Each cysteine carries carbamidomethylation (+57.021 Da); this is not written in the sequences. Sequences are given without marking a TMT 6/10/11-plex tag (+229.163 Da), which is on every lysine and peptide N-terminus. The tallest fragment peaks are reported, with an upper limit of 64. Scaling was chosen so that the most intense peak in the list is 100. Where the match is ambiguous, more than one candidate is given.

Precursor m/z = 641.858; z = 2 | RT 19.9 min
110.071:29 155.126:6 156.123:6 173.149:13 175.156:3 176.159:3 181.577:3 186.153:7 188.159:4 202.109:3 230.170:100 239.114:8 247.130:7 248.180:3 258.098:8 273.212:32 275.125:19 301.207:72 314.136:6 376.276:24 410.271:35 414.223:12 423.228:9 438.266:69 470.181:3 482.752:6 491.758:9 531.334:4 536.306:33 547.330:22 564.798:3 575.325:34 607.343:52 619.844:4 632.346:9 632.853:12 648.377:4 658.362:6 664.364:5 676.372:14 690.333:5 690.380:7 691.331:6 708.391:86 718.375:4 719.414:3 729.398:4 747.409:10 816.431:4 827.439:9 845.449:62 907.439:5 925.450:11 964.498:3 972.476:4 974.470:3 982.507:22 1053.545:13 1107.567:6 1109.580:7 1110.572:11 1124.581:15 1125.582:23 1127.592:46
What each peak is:
- 376.276: y1
- 536.306: y2
- 607.343: y3
- 708.391: y4
- 845.449: y5
- 423.228: y5^2
- 982.507: y6
- 491.758: y6^2
- 301.207: b1
- 438.266: b2
- 575.325: b3
- 676.372: b4
- 747.409: b5
- 907.439: b6
- 690.380: y4-H2O
- 827.439: y5-H2O
- 414.223: y5-H2O^2
- 964.498: y6-H2O
- 482.752: y6-H2O^2
- 658.362: b4-H2O
- 729.398: b5-H2O
- 273.212: a1
- 410.271: a2
- 547.330: a3
- 648.377: a4
- 719.414: a5
- 632.853: p-H2O^2
- 239.114: int(HT)
- 247.130: int(HH-CO)
- 275.125: int(HH)
- 470.181: int(HTAC)
- 110.071: Imm-H
- 230.170: intact tag
Ranked matches:
* AHHTACK (confidence 0.99)
Modifications: only the fixed ones
Elemental formula: C49[13C]8H93N15[15N]2O14S
Calculated monoisotopic mass: 1281.7018 Da
Intensity explained: 77%
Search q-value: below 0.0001
Protein match: Protein kinase C and casein kinase substrate in neurons protein 2 (Pacsin2, Q9WVE8)
Location: 158-164
Protein's organism: Mus musculus
Order taken from the database: none

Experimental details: Source species: Mus musculus. Conditions of this sample: strain: C57BL/6J background; material: hippocampus; time: postnatal day 20; extract: total proteome (phospho-enrichment flow-through), high-pH reversed-phase fraction; tmt mix: 5 control and 5 Ndr1/2 double knockout hippocampi; fraction: high-pH fraction 4. Digest: trypsin. Recorded with HCD fragmentation (instrument: Orbitrap Eclipse).